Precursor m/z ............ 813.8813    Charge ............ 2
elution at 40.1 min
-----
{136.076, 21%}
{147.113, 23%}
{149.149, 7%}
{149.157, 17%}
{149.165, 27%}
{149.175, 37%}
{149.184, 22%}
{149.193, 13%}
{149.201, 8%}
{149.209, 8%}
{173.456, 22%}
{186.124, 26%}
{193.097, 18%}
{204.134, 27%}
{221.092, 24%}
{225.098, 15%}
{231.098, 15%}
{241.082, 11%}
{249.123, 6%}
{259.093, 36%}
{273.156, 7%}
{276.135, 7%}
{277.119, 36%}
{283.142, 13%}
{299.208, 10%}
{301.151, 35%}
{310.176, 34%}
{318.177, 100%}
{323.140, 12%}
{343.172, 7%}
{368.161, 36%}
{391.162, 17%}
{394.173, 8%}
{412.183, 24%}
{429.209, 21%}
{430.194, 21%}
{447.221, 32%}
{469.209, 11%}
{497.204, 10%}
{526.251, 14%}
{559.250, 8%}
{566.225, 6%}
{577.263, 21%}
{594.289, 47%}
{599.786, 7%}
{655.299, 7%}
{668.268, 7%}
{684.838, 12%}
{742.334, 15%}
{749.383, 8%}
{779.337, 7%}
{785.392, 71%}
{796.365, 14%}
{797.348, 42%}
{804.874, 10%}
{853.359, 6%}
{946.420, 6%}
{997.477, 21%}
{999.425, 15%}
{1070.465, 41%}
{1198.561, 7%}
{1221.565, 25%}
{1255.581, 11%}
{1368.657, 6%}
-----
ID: EELGKAEQSESEYK
Assignment confidence: 99%
Monoisotopic mass: 1625.7421 Da; Error: +3.7 ppm; Cleavages seen: 9 of 13; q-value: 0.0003; Protein's organism: Fusobacterium nucleatum; Neutral mass: 1625.748 Da
Fragment annotation:
1070.47	y9
259.09	b2
310.18	y2
147.11	y1
136.08	Y immonium
999.43	y8
231.10	a2
526.25	y4
684.84	y12²⁺
1255.58	y11
241.08	b2-H2O
299.21	internal-LGK
804.87	p-H2O²⁺
655.30	y5
599.79	y10²⁺
1198.56	y10
853.36	y7-NH3
1368.66	y12

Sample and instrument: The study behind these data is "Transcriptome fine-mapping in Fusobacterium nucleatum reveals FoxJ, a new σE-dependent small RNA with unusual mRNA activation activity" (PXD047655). Organism: Fusobacterium nucleatum subsp. nucleatum ATCC 23726. Gel band excision with in-gel trypsin digestion, or reduction/alkylation, acetone precipitation, Lys-C/trypsin digestion of total protein; nanoLC-MS/MS on Orbitrap Fusion ETD with EASY-nLC 1000; MaxQuant label-free quantification. Sample conditions: strain: ATCC 23726; material: cells; genome: NZ_CP028109.1. Proteins were subjected to digestion with trypsin. The mass spectrometer used was Orbitrap Fusion, with HCD as the fragmentation method.